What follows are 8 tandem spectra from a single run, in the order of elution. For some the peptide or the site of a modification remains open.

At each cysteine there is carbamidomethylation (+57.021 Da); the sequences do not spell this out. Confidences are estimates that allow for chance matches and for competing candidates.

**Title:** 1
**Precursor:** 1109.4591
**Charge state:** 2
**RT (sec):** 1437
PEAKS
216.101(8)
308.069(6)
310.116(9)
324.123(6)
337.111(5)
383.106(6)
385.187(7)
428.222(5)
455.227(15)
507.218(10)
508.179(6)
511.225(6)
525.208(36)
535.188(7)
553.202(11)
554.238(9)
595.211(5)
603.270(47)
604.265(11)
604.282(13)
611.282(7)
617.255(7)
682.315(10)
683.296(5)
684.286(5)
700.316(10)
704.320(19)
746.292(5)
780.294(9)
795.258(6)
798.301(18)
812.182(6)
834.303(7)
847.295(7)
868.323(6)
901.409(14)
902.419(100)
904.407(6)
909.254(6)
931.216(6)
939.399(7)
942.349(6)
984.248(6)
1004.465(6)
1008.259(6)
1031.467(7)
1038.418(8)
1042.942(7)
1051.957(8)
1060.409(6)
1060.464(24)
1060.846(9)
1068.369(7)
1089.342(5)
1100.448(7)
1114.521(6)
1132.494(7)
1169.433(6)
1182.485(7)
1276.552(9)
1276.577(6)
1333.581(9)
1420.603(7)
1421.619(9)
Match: TNS[+79.9663]GISSASGGSTEPTTPDSER
Reliability: 0.60
Next best: T[+79.9663]NSGISSASGGSTEPTTPDSER (prob. 0.35)
Species: Homo sapiens | Neutral mass: 2216.904 Da
Fragment matches for the leading candidate: 216.101 -> b(2); 455.227 -> b(5)-H3PO4; 525.208 -> a(5); 535.188 -> b(5)-H2O; 553.202 -> b(5); 603.270 -> y(5); 700.316 -> b(8)-H3PO4; 704.320 -> y(6); 780.294 -> b(8)-H2O; 798.301 -> b(8); 868.323 -> b(9)-NH3; 901.409 -> b(11)-H3PO4; 902.419 -> y(8); 942.349 -> b(10); 1031.467 -> y(9); 1060.464 -> precursor-H3PO4^2; 1100.448 -> precursor-H2O^2; 1114.521 -> y(10)-H2O; 1132.494 -> y(10); 1169.433 -> b(13)-H2O; 1276.577 -> y(12); 1333.581 -> y(13); 1420.603 -> y(14)

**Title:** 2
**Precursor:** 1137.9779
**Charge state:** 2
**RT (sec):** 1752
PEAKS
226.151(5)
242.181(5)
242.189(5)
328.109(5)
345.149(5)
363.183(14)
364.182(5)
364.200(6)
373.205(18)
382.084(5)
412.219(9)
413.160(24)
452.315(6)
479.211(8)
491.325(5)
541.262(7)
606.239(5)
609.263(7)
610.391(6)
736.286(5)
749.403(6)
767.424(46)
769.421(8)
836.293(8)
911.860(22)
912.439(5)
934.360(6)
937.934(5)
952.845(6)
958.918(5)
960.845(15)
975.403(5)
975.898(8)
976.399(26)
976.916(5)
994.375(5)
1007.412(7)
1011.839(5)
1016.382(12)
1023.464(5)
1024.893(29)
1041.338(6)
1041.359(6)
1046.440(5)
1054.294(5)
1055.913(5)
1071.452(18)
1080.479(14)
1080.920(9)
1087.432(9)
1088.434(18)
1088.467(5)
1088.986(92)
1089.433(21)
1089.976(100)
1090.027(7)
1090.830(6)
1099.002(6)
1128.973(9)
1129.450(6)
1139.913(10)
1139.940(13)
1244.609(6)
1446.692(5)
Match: LLKPGEEPSEYT[+79.9663]DEEDTKD
Reliability: 0.50
Next best: LLKPGEEPS[+79.9663]EYTDEEDTKD (prob. 0.45)
Species: Homo sapiens | Neutral mass: 2273.941 Da
Fragment matches for the leading candidate: 363.183 -> y(3); 412.219 -> internal-KPGE; 413.160 -> internal-PGEE; 452.315 -> b(4); 491.325 -> b(5)-H2O; 736.286 -> y(6); 749.403 -> b(7)-H2O; 767.424 -> b(7); 911.860 -> y(16)-H3PO4^2; 934.360 -> y(8)-H3PO4; 960.845 -> y(16)^2; 975.898 -> y(17)-H3PO4^2; 1007.412 -> b(17)^2; 1016.382 -> y(17)-NH3^2; 1024.893 -> y(17)^2; 1071.452 -> b(18)^2; 1088.986 -> precursor-H3PO4^2; 1128.973 -> precursor-H2O^2; 1129.450 -> precursor-NH3^2

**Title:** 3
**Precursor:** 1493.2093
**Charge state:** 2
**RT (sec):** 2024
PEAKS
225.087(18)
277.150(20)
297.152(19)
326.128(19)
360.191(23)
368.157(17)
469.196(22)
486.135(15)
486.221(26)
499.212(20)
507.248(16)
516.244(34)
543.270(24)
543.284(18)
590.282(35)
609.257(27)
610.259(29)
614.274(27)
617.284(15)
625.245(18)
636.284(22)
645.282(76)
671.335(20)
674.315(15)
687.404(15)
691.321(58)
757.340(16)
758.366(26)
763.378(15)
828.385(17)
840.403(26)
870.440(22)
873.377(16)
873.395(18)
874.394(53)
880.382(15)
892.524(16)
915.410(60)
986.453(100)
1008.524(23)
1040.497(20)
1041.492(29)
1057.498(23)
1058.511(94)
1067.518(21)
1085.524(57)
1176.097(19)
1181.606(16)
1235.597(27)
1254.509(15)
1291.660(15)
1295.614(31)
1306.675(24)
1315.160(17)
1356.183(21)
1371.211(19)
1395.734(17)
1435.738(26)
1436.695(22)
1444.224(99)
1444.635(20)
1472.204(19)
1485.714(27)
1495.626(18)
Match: STAQQELDGKPAS[+79.9663]PTPVIVASHTANKEE
Reliability: 0.65
Next best: STAQQELDGKPASPT[+79.9663]PVIVASHTANKEE (prob. 0.20)
Species: Homo sapiens | Neutral mass: 2984.404 Da
Fragment matches for the leading candidate: 486.221 -> internal-QELD; 499.212 -> b(5)-NH3; 516.244 -> b(5); 590.282 -> y(5); 617.284 -> a(6); 645.282 -> b(6); 691.321 -> y(6); 758.366 -> b(7); 828.385 -> y(7); 873.395 -> b(8); 915.410 -> y(8); 986.453 -> y(9); 1040.497 -> b(10)-H2O; 1041.492 -> b(10)-NH3; 1058.511 -> b(10); 1067.518 -> y(10)-H2O; 1085.524 -> y(10); 1235.597 -> y(23)^2; 1295.614 -> b(13)-H3PO4; 1444.224 -> precursor-H3PO4^2

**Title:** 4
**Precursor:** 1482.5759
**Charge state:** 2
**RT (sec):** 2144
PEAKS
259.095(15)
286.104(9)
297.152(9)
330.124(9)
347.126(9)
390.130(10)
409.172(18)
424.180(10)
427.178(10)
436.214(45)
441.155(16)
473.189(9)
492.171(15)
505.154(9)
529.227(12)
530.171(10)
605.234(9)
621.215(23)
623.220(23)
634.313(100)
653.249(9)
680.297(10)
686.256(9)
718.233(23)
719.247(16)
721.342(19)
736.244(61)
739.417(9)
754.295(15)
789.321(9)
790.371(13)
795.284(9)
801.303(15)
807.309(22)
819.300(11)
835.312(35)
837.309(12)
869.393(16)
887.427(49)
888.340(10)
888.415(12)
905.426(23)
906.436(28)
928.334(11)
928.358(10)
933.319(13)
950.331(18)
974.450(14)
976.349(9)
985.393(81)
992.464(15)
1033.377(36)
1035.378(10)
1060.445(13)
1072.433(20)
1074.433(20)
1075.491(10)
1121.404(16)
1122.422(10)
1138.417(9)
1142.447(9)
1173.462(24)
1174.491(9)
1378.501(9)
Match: SGSMEEDVDTSPGGDYYTSPS[+79.9663]SPTSSSR via the M+1 peak
Reliability: 0.60
Next best: SGSMEEDVDTSPGGDYYTSPSS[+79.9663]PTSSSR via the M+1 peak (prob. 0.30)
Species: Homo sapiens | Neutral mass: 2963.137 Da (M+1 peak)
Fragment matches for the leading candidate: 390.130 -> internal-MEE; 436.214 -> y(4); 473.189 -> internal-EEDV; 492.171 -> b(5); 505.154 -> internal-MEED; 621.215 -> b(6); 634.313 -> y(6); 653.249 -> internal-PGGDYY; 718.233 -> b(7)-H2O; 721.342 -> y(7); 736.244 -> b(7); 790.371 -> y(8)-H3PO4; 835.312 -> b(8); 887.427 -> y(9)-H3PO4; 888.340 -> y(8); 950.331 -> b(9); 974.450 -> y(10)-H3PO4; 985.393 -> y(9); 1033.377 -> b(10)-H2O; 1072.433 -> y(10); 1075.491 -> y(11)-H3PO4; 1138.417 -> b(11); 1173.462 -> y(11)

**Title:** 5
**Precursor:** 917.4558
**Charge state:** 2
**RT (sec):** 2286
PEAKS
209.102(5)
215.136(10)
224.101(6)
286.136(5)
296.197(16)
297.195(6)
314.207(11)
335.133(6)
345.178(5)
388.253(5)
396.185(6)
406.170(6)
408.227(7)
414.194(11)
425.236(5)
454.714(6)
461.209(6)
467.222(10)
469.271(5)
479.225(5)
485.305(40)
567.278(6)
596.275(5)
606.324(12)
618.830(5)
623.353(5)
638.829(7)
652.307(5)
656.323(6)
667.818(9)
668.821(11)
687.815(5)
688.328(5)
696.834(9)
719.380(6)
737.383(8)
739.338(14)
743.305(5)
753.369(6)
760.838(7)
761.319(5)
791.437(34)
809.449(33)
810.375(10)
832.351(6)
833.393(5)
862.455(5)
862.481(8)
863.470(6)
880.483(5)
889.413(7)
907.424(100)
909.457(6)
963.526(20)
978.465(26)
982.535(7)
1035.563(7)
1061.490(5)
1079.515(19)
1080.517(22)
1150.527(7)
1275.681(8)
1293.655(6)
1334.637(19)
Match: VTLEGPSATAPASS[+79.9663]PGLAK
Reliability: 0.95
Next best: -
Species: Homo sapiens | Neutral mass: 1832.897 Da
Fragment matches: 296.197 -> b(3)-H2O; 314.207 -> b(3); 388.253 -> y(4); 425.236 -> b(4)-H2O; 485.305 -> y(5); 618.830 -> y(14)-H3PO4^2; 652.307 -> y(6); 667.818 -> y(14)^2; 687.815 -> y(15)-NH3^2; 737.383 -> b(8)-H2O; 739.338 -> y(7); 809.449 -> y(9)-H3PO4; 810.375 -> y(8); 880.483 -> y(10)-H3PO4; 889.413 -> y(9)-H2O; 907.424 -> y(9); 909.457 -> b(10)-H2O; 978.465 -> y(10); 1061.490 -> y(11)-H2O; 1079.515 -> y(11); 1080.517 -> y(11) M+1; 1334.637 -> y(14)

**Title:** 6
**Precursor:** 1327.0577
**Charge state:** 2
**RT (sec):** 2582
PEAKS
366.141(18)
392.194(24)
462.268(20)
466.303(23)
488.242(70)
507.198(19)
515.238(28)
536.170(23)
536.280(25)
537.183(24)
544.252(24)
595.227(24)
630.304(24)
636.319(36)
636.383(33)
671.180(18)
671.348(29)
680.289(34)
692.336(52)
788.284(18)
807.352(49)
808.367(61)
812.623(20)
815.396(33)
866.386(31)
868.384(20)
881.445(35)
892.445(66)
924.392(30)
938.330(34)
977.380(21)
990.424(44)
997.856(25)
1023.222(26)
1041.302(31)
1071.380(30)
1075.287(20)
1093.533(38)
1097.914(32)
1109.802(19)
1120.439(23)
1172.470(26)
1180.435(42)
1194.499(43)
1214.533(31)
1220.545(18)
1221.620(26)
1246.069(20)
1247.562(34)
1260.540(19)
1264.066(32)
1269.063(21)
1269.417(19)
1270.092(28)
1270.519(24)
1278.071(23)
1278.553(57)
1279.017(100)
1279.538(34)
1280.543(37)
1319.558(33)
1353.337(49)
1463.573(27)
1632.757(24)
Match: HIGLDS[+79.9663]SSIGSGPGDAEADDGFPESR
Reliability: 0.25
Next best: HIGLDSS[+79.9663]SIGSGPGDAEADDGFPESR (prob. 0.20); HIGLDSSS[+79.9663]IGSGPGDAEADDGFPESR (prob. 0.10); other (prob. 0.45)
Neutral mass: 2652.101 Da
Fragment matches for the leading candidate: 488.242 -> y(4); 536.280 -> b(5); 692.336 -> y(6); 807.352 -> y(7); 892.445 -> b(9)-H3PO4; 990.424 -> b(9); 1093.533 -> b(12)-H3PO4; 1270.519 -> b(13)-H2O; 1278.071 -> precursor-H3PO4^2

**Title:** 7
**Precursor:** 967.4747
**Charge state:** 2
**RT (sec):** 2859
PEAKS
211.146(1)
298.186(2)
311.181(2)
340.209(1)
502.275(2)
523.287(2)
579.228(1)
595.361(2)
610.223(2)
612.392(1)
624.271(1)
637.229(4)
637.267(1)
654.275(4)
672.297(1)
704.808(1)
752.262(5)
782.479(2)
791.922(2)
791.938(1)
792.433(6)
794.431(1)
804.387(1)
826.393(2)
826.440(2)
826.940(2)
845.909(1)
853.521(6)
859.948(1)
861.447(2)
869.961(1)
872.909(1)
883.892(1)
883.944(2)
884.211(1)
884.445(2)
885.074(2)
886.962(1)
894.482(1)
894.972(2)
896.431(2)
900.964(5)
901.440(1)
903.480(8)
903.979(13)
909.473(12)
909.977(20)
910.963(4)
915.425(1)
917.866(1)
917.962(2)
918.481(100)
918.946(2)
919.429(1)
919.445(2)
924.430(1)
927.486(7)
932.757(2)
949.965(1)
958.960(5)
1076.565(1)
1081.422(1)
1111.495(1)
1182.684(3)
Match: PSS[+79.9663]REDSLEAGLPLQVR
Reliability: 0.85
Next best: PS[+79.9663]SREDSLEAGLPLQVR (prob. 0.15)
Species: Homo sapiens | Neutral mass: 1932.935 Da
Fragment matches for the leading candidate: 211.146 -> internal-LP; 595.361 -> y(5)-NH3; 612.392 -> y(5); 637.229 -> b(5); 654.275 -> b(6)-H3PO4; 752.262 -> b(6); 782.479 -> y(7); 791.938 -> y(14)^2; 826.440 -> y(15)-H3PO4^2; 826.940 -> y(15)-H3PO4^2 M+1; 853.521 -> y(8); 869.961 -> y(16)-H3PO4^2; 918.481 -> precursor-H3PO4^2; 918.946 -> y(16)^2; 919.445 -> y(16)^2 M+1; 958.960 -> precursor-NH3^2; 1081.422 -> b(9); 1111.495 -> b(11)-H3PO4; 1182.684 -> y(11)

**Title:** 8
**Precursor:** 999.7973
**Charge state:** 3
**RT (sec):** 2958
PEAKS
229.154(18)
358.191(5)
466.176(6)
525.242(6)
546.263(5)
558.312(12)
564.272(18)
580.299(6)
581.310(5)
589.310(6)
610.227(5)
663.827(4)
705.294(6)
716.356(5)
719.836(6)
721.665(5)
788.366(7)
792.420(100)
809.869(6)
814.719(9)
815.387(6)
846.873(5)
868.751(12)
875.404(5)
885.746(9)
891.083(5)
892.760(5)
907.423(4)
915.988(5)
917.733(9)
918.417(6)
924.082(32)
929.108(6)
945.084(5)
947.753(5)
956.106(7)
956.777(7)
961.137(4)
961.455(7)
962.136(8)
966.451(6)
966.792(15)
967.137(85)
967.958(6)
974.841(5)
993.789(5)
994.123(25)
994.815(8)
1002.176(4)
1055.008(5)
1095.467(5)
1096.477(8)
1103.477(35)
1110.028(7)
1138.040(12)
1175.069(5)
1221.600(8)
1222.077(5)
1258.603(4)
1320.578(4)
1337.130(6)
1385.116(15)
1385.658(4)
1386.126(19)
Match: NIS[+79.9663]AGSLGSLLGHHHGQGAESDPHVTEPL
Reliability: 0.75
Next best: NISAGS[+79.9663]LGSLLGHHHGQGAESDPHVTEPL (prob. 0.15)
Species: Homo sapiens | Neutral mass: 2996.370 Da
Fragment matches for the leading candidate: 229.154 -> y(2); 358.191 -> y(3); 466.176 -> b(4); 558.312 -> y(5); 564.272 -> internal-PHVTE; 610.227 -> b(6); 705.294 -> b(7)-H2O; 792.420 -> y(7); 809.869 -> b(16)^2; 846.873 -> y(16)-H2O^2; 924.082 -> y(27)^3; 967.137 -> precursor-H3PO4^3; 993.789 -> precursor-H2O^3; 994.123 -> precursor-NH3^3; 1103.477 -> b(22)^2; 1138.040 -> y(22)^2; 1320.578 -> b(26)^2; 1385.116 -> b(27)^2; 1385.658 -> y(27)^2

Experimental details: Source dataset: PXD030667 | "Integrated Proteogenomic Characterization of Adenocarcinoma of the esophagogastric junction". The specimen is from Homo sapiens. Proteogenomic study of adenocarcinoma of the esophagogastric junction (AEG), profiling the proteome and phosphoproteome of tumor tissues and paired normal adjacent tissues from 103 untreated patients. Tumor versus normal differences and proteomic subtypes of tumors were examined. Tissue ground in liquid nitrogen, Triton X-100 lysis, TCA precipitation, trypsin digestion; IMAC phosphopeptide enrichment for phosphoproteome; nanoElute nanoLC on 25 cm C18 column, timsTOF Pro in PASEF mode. The digestion used trypsin.